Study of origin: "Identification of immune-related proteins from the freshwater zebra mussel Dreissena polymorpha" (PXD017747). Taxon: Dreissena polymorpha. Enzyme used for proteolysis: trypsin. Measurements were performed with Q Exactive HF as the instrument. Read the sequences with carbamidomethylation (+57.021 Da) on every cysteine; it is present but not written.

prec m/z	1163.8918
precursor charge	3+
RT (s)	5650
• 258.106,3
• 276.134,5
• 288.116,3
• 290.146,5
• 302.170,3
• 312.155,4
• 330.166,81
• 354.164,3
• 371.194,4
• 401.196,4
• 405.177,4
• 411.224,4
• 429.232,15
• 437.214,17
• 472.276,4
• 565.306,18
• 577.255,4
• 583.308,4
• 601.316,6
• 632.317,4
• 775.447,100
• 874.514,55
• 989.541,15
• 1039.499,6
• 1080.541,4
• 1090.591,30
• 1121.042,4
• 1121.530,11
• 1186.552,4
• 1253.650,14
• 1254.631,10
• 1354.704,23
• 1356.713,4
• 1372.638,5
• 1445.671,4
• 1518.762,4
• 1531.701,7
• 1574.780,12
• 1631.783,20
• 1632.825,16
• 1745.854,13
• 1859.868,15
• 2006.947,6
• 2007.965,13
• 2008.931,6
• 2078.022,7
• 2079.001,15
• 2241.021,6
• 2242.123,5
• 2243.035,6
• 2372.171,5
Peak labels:
mz,ion
775.45,y(6)
330.17,b(3)
874.51,y(7)
1090.59,y(9)
1354.70,y(11)
1631.78,y(14)
565.31,y(4)
437.21,y(3)
429.23,b(4)
1859.87,y(16)
989.54,y(8)
1253.65,y(10)
2007.97,y(17) isotope
1745.85,y(15)
1574.78,y(13)
2078.02,y(18)
2006.95,y(17)
601.32,b(6)
1039.50,y(18)^2+
2241.02,y(19)
290.15,y(2)
276.13,int(FQ)
405.18,int(FQE)
411.22,b(4)-H2O
583.31,b(6)-H2O
1186.55,y(20)^2+
1121.04,y(19)^2+
312.16,b(3)-H2O
371.19,int(QEL)
302.17,a(3)
258.11,int(QE)
Leading candidate: SELVATFQELMYAFNNGGYTYTDVPIKFDR, 99%
Chemical formula: C160H233N37O49S | Calculated monoisotopic mass: 3488.6599 Da | Share of listed intensity explained: 81% | From protein: Vitellogenin domain-containing protein (DPMN_192633, A0A9D4BFA6) | Protein positions: 336-365 | Observed mass: 3488.654 Da